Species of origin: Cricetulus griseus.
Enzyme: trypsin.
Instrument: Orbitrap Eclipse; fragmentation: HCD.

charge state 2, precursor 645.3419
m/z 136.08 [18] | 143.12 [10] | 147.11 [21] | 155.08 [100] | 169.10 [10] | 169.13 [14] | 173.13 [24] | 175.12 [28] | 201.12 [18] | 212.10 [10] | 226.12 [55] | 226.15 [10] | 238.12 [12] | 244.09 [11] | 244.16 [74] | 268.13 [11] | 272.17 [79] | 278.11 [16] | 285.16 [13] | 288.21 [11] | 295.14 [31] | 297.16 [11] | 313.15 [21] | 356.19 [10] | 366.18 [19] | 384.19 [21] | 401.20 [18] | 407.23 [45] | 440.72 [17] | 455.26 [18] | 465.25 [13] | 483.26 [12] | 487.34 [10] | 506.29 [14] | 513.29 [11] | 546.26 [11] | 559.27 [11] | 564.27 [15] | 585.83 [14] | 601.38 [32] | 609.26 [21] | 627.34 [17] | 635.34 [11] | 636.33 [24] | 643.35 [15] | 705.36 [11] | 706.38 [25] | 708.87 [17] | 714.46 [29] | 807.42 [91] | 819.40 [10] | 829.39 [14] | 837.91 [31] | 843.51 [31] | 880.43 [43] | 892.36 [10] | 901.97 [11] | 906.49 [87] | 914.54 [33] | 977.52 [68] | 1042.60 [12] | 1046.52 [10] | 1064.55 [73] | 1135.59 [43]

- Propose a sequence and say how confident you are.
  GPASAVTAEVYPK (0.99)

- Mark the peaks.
  136.08 [imm. Y], 147.11 [y1], 155.08 [b2], 169.10 [int. PA], 173.13 [int. VT-CO], 201.12 [int. VT], 226.12 [b3], 226.15 [y2-H2O], 244.16 [y2], 285.16 [a4], 295.14 [b4-H2O], 313.15 [b4], 356.19 [a5], 366.18 [b5-H2O], 384.19 [b5], 401.20 [int. VTAE], 407.23 [y3], 455.26 [a6], 465.25 [b6-H2O], 483.26 [b6], 506.29 [y4], 635.34 [y5], 636.33 [parent-H2O(2+)], 706.38 [y6], 807.42 [y7], 906.49 [y8], 977.52 [y9], 1046.52 [b11], 1064.55 [y10], 1135.59 [y11]
Looks chimeric with: MKEEMDGAQAELNALKR (3+, m/z 645.32): 175.12 [y1], 487.34 [y4], 714.46 [y6], 892.36 [b8], 914.54 [y8], 1042.60 [y9]